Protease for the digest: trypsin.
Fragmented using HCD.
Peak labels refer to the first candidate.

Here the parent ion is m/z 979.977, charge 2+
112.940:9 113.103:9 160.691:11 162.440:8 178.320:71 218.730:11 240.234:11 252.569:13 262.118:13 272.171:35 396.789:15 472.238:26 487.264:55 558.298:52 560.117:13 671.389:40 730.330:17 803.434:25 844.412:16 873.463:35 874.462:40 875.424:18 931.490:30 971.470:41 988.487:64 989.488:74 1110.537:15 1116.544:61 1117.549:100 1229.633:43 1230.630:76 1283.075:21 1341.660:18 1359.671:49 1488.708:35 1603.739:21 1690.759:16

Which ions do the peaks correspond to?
{"272.171": "y2", "487.264": "y5", "558.298": "y6", "671.389": "y7", "873.463": "y9", "988.487": "y10", "1116.544": "y11", "1229.633": "y12", "472.238": "b5", "730.330": "b7", "971.470": "b9", "1341.660": "y13-NH3", "989.488": "y10+i"}

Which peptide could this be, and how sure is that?
* VGLSDEELQDAMLAGSAPR - 0.99

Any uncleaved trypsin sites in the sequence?
No site was missed.

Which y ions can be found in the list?
y2, y5, y6, y7, y9, y10, y11 and y12.

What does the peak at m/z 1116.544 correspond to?
Ion: y11. m/z: 1116.544. Corresponds to the last 11 residues (QDAMLAGSAPR), charge 1+.

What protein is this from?
RHTO0S12e01552g1_1 (RHTO0S_12e01552g, A0A061B8F5, Rhodotorula toruloides), residues 1284 to 1302; the same sequence is also encoded elsewhere (other genes: 1).